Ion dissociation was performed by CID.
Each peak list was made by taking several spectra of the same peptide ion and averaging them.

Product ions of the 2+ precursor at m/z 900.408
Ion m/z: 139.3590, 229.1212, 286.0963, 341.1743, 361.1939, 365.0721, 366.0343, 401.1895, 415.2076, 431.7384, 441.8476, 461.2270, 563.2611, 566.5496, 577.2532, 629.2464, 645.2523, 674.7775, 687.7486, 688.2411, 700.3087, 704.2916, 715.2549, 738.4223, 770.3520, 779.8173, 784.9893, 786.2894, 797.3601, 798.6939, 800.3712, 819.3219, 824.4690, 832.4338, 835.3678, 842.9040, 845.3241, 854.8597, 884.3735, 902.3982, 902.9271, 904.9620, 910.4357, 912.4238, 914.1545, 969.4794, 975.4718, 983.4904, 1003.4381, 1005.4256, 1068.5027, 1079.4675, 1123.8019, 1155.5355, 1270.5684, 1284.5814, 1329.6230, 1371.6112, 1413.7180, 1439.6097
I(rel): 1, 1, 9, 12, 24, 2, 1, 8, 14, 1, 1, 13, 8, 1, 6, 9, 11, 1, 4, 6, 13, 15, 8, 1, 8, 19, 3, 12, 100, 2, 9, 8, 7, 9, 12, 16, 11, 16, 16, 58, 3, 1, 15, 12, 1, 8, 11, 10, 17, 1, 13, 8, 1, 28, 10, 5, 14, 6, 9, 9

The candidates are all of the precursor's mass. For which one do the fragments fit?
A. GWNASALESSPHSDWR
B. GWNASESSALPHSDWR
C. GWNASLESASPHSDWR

Best fit: B
b and y ions with a match: 9 for A, 13 for B and 9 for C.

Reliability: high
Marked peaks: 797.3601 y6; 1155.5355 y10; 361.1939 y2; 1003.4381 b10; 910.4357 y7; 1068.5027 y9; 700.3087 y5; 645.2523 b6; 1439.6097 b14; 770.3520 y14-NH3²⁺; 715.2549 b7-NH3; 563.2611 y4; 819.3219 b8; 1371.6112 y12; 1284.5814 y11